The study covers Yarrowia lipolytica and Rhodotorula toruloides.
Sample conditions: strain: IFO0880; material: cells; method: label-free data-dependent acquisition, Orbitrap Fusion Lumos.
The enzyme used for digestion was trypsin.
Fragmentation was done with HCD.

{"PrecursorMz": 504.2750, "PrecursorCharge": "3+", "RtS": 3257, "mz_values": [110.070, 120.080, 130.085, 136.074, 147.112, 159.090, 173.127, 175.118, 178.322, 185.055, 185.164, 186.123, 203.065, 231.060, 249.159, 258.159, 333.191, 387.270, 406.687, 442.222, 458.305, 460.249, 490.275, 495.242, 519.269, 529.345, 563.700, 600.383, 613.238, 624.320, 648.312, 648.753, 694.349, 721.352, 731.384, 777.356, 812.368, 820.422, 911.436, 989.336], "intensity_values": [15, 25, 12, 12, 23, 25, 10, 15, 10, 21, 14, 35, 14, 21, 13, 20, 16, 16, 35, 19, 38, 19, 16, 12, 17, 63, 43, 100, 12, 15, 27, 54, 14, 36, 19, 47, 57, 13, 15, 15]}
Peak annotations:
imm H: 110.070
imm F: 120.080
y1: 175.118
y3: 387.270
b7++: 406.687
y4: 458.305
y5: 529.345
y6: 600.383
b7: 812.368
b8: 911.436
Proposed sequence: LFHNGQDVAAALVR
Probability correct: 90%
Modifications: none; Formula: C67H107N21O19; Error: -1.3 ppm; Matched intensity: 38%; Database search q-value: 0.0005